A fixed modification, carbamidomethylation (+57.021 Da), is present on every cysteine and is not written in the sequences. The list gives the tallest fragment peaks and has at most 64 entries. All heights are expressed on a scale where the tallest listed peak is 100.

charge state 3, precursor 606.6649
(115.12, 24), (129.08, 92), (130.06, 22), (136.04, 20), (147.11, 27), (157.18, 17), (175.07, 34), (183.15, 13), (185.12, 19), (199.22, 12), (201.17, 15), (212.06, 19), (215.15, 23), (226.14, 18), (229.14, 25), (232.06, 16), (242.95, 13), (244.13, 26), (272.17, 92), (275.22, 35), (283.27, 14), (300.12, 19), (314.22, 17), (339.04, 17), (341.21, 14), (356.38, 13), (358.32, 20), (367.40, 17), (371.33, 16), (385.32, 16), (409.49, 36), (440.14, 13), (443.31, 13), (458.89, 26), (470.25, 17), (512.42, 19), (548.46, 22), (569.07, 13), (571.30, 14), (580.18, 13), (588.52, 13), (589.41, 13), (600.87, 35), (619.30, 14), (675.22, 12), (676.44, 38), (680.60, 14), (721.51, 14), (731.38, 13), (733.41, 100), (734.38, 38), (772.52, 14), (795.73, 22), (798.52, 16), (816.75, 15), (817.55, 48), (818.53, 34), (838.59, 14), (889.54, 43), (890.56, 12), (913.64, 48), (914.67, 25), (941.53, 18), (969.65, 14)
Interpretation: IDKITLNMGVGGAASDKK (very strong, 99%)
PTMs: none; Elemental formula: C77H136N22O26S; Precursor mass error: +0.7 ppm; Cleavages seen: 12 of 17; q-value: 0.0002; Protein match: Large ribosomal subunit protein uL5 (rplE, P57579); Measured neutral mass: 1816.973 Da
Ion assignments:
129.08 → y1-18
147.11 → y1
201.17 → a2
229.14 → b2
275.22 → y2
367.40 → y8^2
470.25 → b4
548.46 → y5
571.30 → b5
619.30 → y6
675.22 → y14^2
676.44 → y7
731.38 → y15^2
733.41 → y8
734.38 → y8 isotope
772.52 → b16^2
795.73 → y16^2
798.52 → b7
889.54 → y10
890.56 → y10 isotope

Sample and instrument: Sample organism: Buchnera aphidicola str. APS (Acyrthosiphon pisum). Tests a procedure to isolate flagellum basal body complexes from the membrane of the aphid endosymbiont Buchnera aphidicola. Samples were taken at five successive purification steps (lysate, pH 10, first spin, third spin, final pellet) and analysed by proteomics to follow the enrichment of flagellum-related proteins. Conditions of this sample: strain: APS (symbiont of Acyrthosiphon pisum); material: Buchnera cells isolated from pea aphids; host: Acyrthosiphon pisum line LSR1, 4th instar. The digest was prepared with trypsin. Acquisition was done on Orbitrap Fusion. Fragment masses are of low resolution, good to about 0.5 m/z.